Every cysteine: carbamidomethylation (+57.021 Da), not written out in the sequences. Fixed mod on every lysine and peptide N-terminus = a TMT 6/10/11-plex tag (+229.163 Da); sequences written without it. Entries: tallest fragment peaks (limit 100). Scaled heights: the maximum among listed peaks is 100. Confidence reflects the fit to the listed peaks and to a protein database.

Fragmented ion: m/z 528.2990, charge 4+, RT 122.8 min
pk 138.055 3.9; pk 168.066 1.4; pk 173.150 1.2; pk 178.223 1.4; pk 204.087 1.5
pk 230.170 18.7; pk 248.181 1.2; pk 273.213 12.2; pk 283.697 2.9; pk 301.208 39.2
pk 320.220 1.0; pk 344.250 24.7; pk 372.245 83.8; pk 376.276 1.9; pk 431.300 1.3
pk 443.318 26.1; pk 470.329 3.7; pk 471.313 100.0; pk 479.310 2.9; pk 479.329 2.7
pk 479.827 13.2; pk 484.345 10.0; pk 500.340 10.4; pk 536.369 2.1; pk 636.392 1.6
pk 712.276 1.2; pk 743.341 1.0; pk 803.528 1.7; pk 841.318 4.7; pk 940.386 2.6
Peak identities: 376.276 -> y1; 431.300 -> y3^2; 479.827 -> y4^2; 320.220 -> y4^3; 536.369 -> y5^2; 712.276 -> b4; 841.318 -> b5; 940.386 -> b6; 471.313 -> y4-NH3^2; 743.341 -> b5-H3PO4; 230.170 -> intact tag
Ranked matches:
  S(ph)GEEEVVIPQKK [0.99]
Theoretical neutral mass: 2109.1691 Da
Mass error: -1.1 ppm
Matched intensity: 39%
Bond coverage: 7 of 11
Source protein: Nucleolin (Ncl, P09405)
Residues: 41-52
Measured neutral mass: 2109.167 Da
Peptide ends: one end was not made by the enzyme
Order taken from the database: S1-E4, Q10-K11

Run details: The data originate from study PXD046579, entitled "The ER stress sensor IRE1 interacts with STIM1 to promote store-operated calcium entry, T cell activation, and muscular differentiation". Source species: Mus musculus. Conditions of this sample: strain: mouse embryonic fibroblasts; material: cells; medium: 25 mM glucose medium; extract: Fe-NTA phosphopeptide enrichment; mixed genotypes: IRE1 knockout and IRE1 knockout with IRE1-HA re-expression. Peptides were produced with trypsin as the protease. Fragmentation was carried out by HCD, with Orbitrap Fusion Lumos as the instrument.